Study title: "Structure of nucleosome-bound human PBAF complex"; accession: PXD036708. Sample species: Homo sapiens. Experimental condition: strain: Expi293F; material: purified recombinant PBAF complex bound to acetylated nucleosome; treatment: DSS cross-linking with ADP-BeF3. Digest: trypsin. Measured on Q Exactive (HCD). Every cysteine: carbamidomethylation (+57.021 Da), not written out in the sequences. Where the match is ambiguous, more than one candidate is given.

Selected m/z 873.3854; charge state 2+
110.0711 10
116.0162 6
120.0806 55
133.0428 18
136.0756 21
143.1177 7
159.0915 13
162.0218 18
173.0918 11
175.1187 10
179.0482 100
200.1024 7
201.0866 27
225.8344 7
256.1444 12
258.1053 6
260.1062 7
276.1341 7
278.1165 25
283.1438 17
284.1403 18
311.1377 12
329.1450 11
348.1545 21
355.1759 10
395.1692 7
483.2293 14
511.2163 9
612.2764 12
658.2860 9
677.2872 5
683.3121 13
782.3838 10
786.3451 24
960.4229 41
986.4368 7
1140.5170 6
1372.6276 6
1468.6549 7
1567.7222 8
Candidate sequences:
1. AEFYFQPWAQEAVC | secure, 99%
Modifications: only the fixed ones; Chemical formula: C82H108N18O23S; Calculated mass: 1744.7555 Da; Bonds covered: 9 of 13; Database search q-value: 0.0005; Protein's organism: Homo sapiens
Assignments: imm. F = 120.0806 | imm. C(cam) = 133.0428 | imm. Y = 136.0756 | imm. W = 159.0915 | a2 = 173.0918 | y1 = 179.0482 | AQ internal = 200.1024 | b2 = 201.0866 | PW-28 internal = 256.1444 | y2-18 = 260.1062 | FQ internal = 276.1341 | y2 = 278.1165 | FY-28 internal = 283.1438 | PW internal = 284.1403 | FY internal = 311.1377 | AQE internal = 329.1450 | b3 = 348.1545 | PWA internal = 355.1759 | b4 = 511.2163 | PWAQE internal = 612.2764 | b5 = 658.2860 | y6 = 677.2872 | PWAQEA internal = 683.3121 | b6 = 786.3451 | y8 = 960.4229 | b9 = 1140.5170 | b12 = 1468.6549 | b13 = 1567.7222